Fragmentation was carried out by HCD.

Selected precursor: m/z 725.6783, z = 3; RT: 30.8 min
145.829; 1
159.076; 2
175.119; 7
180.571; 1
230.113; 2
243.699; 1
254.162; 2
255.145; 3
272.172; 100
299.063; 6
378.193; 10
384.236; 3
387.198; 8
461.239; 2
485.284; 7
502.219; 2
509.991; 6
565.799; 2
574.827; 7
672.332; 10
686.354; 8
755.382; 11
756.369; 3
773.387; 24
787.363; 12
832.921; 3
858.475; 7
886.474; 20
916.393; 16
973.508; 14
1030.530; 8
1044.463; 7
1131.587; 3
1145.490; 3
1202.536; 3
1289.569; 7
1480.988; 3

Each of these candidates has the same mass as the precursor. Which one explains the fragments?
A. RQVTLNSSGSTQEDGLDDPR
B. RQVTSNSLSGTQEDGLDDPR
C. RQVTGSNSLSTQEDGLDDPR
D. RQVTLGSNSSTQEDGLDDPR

The answer is RQVTSNSLSGTQEDGLDDPR, option B.

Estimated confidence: 0.99
Marked peaks: 272.172 is y2, 773.387 is b7, 886.474 is b8, 916.393 is y8, 973.508 is b9, 787.363 is y7, 755.382 is b7-H2O, 672.332 is y6, 378.193 is b7-H2O(2+), 1030.530 is b10, 686.354 is b6, 387.198 is y3, 1044.463 is y9, 858.475 is a8, 1289.569 is y12, 485.284 is b4, 175.119 is y1, 255.145 is y2-NH3, 1131.587 is b11, 1202.536 is y11, 1145.490 is y10, 384.236 is b3, 756.369 is b7-NH3, 502.219 is y4, 254.162 is y2-H2O, 230.113 is int. TQ, 159.076 is int. GT